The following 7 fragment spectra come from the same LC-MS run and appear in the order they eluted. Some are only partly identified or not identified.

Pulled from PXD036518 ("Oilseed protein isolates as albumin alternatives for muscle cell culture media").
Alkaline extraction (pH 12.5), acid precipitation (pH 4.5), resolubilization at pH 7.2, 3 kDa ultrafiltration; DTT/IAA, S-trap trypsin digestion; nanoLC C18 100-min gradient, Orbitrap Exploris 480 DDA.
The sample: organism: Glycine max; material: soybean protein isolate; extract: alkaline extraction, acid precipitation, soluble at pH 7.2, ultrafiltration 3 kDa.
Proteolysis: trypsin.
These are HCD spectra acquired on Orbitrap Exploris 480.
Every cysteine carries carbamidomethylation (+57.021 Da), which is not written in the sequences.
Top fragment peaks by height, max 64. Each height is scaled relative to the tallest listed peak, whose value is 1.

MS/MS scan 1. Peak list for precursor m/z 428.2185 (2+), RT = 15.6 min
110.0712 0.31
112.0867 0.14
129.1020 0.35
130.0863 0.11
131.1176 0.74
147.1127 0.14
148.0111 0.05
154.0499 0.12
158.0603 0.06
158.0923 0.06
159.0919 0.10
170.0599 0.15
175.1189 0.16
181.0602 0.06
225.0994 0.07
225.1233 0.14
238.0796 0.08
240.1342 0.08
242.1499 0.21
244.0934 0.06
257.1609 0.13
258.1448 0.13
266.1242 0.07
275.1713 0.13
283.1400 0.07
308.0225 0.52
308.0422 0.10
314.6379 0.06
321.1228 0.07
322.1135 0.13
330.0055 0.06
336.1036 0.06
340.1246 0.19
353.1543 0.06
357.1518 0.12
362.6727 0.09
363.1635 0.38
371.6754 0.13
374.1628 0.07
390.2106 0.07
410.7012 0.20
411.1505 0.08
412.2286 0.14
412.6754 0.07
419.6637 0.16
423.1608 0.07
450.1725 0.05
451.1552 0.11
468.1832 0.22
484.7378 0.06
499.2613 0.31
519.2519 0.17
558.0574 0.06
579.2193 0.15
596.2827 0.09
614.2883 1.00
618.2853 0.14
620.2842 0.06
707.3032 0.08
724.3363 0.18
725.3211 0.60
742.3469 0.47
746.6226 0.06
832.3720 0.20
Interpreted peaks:
614.2883,y5+
725.3211,y6-NH3+
742.3469,y6+
363.1635,y6-NH3++
129.1020,y1-H2O+
499.2613,y4+
110.0712,H immonium
468.1832,internal-QDSH
242.1499,b2+
340.1246,internal-DSH
724.3363,y6-H2O+
412.2286,y3+
225.1233,b2-NH3+
147.1127,y1+
258.1448,y2-NH3+
275.1713,y2+
322.1135,internal-DSH-H2O
257.1609,y2-H2O+
371.6754,y6++
130.0863,y1-NH3+
362.6727,y6-H2O++
596.2827,y5-H2O+
225.0994,internal-SH
266.1242,internal-HQ
244.0934,internal-QD
353.1543,internal-SHQ
Likeliest peptide: LQDSHQK - confident

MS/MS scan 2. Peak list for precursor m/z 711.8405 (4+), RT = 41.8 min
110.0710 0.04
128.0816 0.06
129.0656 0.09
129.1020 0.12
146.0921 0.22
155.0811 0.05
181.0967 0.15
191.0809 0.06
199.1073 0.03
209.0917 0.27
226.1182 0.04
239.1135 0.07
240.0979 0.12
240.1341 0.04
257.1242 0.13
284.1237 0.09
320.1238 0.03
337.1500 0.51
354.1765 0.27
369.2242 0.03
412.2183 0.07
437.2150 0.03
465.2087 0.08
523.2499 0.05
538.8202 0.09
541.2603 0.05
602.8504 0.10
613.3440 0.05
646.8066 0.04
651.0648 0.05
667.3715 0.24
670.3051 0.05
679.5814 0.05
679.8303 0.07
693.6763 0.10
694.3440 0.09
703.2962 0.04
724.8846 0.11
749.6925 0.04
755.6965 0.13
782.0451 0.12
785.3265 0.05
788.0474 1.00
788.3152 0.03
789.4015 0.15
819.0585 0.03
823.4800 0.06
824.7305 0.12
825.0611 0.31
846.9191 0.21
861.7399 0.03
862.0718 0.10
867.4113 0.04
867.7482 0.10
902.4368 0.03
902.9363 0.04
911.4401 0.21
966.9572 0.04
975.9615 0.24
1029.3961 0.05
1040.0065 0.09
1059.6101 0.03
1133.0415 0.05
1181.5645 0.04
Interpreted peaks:
788.0474,y20+++
337.1500,b3-H2O+
354.1765,internal-PQQ
209.0917,b2-H2O+
975.9615,y16++
667.3715,y11++
911.4401,y15++
846.9191,y14++
789.4015,y13++
257.1242,internal-QQ
755.6965,y19+++
724.8846,y12++
693.6763,y17+++
602.8504,y10++
1040.0065,y17++
538.8202,y9++
284.1237,internal-PGE
465.2087,b4-H2O+
679.8303,y23++++ isotope
412.2183,internal-PGEK
823.4800,y7+
155.0811,internal-PG
670.3051,internal-PGEKEE
613.3440,y5+
541.2603,internal-PGEKE
679.5814,y23++++
1133.0415,y19++
1181.5645,y20++
226.1182,internal-PQ
902.9363,y15-H2O++ isotope
966.9572,y16-H2O++
199.1073,a2+
1059.6101,y9-NH3+
369.2242,y3+
902.4368,y15-H2O++
Likeliest peptide: EPQQPGEKEEDEDEQPRPIPFPRP - confident

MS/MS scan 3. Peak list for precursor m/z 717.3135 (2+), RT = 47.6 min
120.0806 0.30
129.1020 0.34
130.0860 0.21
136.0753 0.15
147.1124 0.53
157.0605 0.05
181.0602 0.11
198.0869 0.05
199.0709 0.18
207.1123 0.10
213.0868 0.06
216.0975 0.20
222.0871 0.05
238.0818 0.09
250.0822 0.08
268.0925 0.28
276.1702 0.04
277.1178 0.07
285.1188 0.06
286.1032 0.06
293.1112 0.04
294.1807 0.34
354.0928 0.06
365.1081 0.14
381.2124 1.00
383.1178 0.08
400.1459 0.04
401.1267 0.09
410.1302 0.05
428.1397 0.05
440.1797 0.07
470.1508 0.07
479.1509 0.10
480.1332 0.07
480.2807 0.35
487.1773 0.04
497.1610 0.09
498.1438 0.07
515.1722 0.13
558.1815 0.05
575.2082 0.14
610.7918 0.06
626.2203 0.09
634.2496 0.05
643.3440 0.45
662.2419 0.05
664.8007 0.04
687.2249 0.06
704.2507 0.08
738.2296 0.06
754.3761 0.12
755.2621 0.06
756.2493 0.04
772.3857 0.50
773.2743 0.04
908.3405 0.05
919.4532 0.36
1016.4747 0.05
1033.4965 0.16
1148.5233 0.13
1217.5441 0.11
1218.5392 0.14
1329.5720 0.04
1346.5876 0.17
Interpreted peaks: no assignments
Likeliest peptide: not identified

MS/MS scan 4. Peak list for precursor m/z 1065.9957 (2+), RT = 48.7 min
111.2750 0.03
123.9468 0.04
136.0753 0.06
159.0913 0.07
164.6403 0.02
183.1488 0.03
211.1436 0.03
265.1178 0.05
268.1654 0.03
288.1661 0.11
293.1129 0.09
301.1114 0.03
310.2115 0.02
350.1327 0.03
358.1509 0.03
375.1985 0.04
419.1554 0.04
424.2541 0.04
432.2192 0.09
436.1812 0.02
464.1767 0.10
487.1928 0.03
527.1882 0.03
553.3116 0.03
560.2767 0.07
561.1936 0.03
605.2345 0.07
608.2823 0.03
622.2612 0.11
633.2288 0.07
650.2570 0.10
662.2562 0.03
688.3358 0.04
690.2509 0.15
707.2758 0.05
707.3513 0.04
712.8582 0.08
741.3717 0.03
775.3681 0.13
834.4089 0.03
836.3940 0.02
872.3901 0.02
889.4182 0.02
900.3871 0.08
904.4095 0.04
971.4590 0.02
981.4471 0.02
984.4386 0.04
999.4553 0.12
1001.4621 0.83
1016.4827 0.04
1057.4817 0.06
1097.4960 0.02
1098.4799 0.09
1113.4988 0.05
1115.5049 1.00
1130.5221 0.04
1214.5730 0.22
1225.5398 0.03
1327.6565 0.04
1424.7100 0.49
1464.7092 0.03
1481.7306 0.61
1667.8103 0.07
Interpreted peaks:
1115.5049,y10+
1001.4621,y9+
1481.7306,y14+
1424.7100,y13+
1214.5730,y11+
690.2509,b6-NH3+
775.3681,y7+
999.4553,b9-NH3+
622.2612,a5+
288.1661,y2+
650.2570,b5+
464.1767,b4+
432.2192,y4+
293.1129,b2+
1098.4799,y10-NH3+
900.3871,b8-NH3+
712.8582,y13++
159.0913,W immonium
633.2288,b5-NH3+
560.2767,y5+
1667.8103,y15+
136.0753,Y immonium
1057.4817,parent-NH3++
265.1178,a2+
1113.4988,b10-NH3+
707.2758,b6+
688.3358,y6+
1016.4827,b9+
1327.6565,y12+
424.2541,internal-PLVN
1130.5221,b10+
984.4386,y9-NH3+
375.1985,y3+
904.4095,y8+
301.1114,internal-EGN
834.4089,y15++
211.1436,internal-PL
350.1327,b3+
183.1488,internal-PL-CO
268.1654,internal-GPL
741.3717,y14++
1464.7092,y14-NH3+
487.1928,internal-EGNW
358.1509,internal-GNW
436.1812,a4+
310.2115,internal-PLV
1097.4960,y10-H2O+
Likeliest peptide: YEGNWGPLVNPESQQGSP[Oxidation]R - likely

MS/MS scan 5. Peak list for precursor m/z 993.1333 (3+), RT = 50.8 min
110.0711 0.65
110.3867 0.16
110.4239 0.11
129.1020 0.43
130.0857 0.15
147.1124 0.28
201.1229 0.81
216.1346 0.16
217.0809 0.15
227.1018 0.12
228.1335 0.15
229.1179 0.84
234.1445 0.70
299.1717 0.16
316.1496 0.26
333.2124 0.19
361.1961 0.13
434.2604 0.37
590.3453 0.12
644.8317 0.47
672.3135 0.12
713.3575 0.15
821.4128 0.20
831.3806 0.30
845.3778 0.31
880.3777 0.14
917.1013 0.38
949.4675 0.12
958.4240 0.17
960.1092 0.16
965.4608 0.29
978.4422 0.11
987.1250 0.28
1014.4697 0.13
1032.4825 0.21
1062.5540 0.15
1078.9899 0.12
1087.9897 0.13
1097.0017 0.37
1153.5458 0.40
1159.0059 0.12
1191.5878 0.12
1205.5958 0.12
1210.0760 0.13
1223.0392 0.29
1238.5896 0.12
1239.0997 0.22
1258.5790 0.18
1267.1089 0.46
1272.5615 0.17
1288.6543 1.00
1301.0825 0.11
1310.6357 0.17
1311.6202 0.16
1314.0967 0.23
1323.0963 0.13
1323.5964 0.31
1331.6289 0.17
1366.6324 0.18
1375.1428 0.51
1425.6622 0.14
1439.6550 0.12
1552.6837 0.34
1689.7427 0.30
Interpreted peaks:
1288.6543,y12+
229.1179,b2+
201.1229,a2+
234.1445,y2+
110.0711,H immonium
1375.1428,y25++
644.8317,y12++
1267.1089,y23++
129.1020,y1-H2O+
1153.5458,y20++
917.1013,y25+++
434.2604,y4+
1097.0017,y19++
1552.6837,b14+
845.3778,b15++
1323.5964,b24++ isotope
1689.7427,b15+
1223.0392,b22++
147.1124,y1+
987.1250,parent-H2O+++
316.1496,b3+
1314.0967,b24-H2O++
1239.0997,y22++ isotope
821.4128,y8+
333.2124,y3+
1366.6324,y25-NH3++
1258.5790,y23-NH3++
1331.6289,y24++
1272.5615,b23++
958.4240,b17++
216.1346,y2-H2O+
960.1092,y26+++
1062.5540,y10+
217.0809,internal-ES
228.1335,internal-GGL
130.0857,y1-NH3+
713.3575,y13++
1210.0760,y21++
1087.9897,y19-H2O++
1323.0963,b24++
949.4675,y9+
672.3135,b7+
1191.5878,y11+
1238.5896,y22++
1159.0059,b20++
1078.9899,b19++
590.3453,y6+
1439.6550,y26++
227.1018,internal-PE
Likeliest peptide: VESEGGLIETWNSQHPELQCAGVTVSK with a sodium ion in place of a proton (+21.982 Da) (unlocalised) - probable

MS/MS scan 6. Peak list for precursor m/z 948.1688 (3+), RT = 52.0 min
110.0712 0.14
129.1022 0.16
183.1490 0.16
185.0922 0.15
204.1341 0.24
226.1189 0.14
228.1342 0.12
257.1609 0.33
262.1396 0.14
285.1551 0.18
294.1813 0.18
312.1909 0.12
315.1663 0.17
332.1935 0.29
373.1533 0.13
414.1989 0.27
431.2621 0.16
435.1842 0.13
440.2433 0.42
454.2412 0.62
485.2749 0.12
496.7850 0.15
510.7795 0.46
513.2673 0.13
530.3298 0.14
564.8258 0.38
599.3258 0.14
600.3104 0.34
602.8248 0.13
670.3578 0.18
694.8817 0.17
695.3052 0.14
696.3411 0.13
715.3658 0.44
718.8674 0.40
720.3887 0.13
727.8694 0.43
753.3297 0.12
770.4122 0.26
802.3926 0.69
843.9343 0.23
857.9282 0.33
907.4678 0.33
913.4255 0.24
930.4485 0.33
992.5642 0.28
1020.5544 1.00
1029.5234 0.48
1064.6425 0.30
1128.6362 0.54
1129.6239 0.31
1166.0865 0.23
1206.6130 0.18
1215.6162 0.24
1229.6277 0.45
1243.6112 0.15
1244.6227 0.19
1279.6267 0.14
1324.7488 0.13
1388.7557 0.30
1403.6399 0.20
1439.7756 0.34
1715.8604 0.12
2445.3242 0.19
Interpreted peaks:
1020.5544,b9+
454.2412,b8++
1128.6362,y10+
510.7795,b9++
727.8694,b13++
718.8674,b13-H2O++
564.8258,y10++
600.3104,b5+
857.9282,b15++
907.4678,b8+
1388.7557,y12+
1064.6425,y10-CH4SO+
332.1935,y3+
992.5642,a9+
770.4122,b7+
204.1341,y2+
285.1551,internal-VQG
1206.6130,b21++
694.8817,y12++
315.1663,y3-NH3+
431.2621,y4+
129.1022,y1-H2O+
185.0922,internal-PS
695.3052,internal-PSYSPY
226.1189,internal-PQ
110.0712,H immonium
530.3298,y5+
373.1533,internal-PQM[Oxidation]
435.1842,internal-PSYS
602.8248,b11++
485.2749,b4+
228.1342,internal-LN
Likeliest peptide: TLNRN[Deamidated]GLHLPSYSPYPQM[Oxidation]IIVVQGK - probable; or TLN[Deamidated]RNGLHLPSYSPYPQM[Oxidation]IIVVQGK - unlikely

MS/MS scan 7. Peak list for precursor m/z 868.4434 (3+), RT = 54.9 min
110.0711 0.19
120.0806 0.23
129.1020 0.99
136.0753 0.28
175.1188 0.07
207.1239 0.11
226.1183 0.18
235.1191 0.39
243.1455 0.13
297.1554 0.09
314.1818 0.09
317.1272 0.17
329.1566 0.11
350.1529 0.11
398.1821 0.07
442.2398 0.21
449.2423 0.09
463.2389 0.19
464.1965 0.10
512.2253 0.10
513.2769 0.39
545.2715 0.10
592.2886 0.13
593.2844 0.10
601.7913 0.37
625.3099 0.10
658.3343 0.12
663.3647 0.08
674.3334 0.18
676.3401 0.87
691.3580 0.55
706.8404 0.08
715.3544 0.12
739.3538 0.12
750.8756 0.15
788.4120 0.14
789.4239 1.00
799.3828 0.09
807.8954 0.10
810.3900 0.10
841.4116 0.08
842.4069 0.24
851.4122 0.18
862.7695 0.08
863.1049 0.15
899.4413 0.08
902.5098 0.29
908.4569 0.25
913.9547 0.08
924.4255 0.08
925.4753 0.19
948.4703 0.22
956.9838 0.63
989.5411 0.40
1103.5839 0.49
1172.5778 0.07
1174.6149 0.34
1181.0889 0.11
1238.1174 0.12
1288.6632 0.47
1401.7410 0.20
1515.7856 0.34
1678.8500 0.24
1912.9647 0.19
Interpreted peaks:
789.4239,y7+
676.3401,y6+
956.9838,y17++
691.3580,b6+
1103.5839,y10+
1288.6632,y12+
989.5411,y9+
235.1191,internal-PH
513.2769,y5+
601.7913,b10++
1515.7856,y14+
1174.6149,y11+
902.5098,y8+
136.0753,Y immonium
908.4569,y16++
1678.8500,y15+
842.4069,b15-H2O++
120.0806,F immonium
948.4703,y17-NH3++
442.2398,y4+
1401.7410,y13+
1912.9647,y17+
463.2389,b8++
925.4753,b8+
110.0711,H immonium
674.3334,b6-NH3+
851.4122,b15++
226.1183,b2-NH3+
317.1272,internal-NAM
750.8756,b13++
863.1049,parent-NH3+++ isotope
788.4120,b7+
243.1455,b2+
592.2886,b5+
715.3544,b12++
658.3343,b11++
739.3538,internal-PHYNLN
1238.1174,y22++
1181.0889,y21++
207.1239,internal-PH-CO
350.1529,internal-AMF
329.1566,y3+
512.2253,internal-PHYN
807.8954,b14++
464.1965,internal-NAMF
625.3099,internal-PHYNL
593.2844,b10-NH3++
297.1554,b3-NH3+
799.3828,b14-NH3++
314.1818,b3+
663.3647,a6+
899.4413,b16-NH3++
706.8404,b12-NH3++
862.7695,parent-NH3+++
398.1821,internal-PHY
1172.5778,y21-NH3++
175.1188,y1+
Likeliest peptide: KNAMFVPHYNLNANSIIYALN[Ammonia-loss]GR - likely